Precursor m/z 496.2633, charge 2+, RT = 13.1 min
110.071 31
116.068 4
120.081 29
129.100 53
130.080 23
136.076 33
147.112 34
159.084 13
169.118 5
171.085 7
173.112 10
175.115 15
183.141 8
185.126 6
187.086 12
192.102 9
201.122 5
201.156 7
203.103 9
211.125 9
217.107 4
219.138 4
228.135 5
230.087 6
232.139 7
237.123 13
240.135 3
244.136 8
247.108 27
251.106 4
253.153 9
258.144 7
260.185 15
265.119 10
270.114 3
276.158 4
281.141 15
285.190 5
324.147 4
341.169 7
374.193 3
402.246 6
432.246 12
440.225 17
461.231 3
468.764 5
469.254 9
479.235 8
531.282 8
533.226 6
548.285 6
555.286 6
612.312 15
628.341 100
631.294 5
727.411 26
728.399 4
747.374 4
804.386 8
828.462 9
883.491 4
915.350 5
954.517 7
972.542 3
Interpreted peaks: 402.246: y3, 531.282: y4, 628.341: y5, 727.411: y6, 828.462: y7, 265.119: b2, 461.231: b4, 247.108: b2-H2O, 237.123: a2, 136.076: Imm-Y
Hits:
1. YTVPENIR (99%)
Mods: none
Precursor mass error: -1.4 ppm
Matched intensity: 31%
Bonds covered: 5 of 7
Measured neutral mass: 990.512 Da

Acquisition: Enzymatic digestion was performed using trypsin.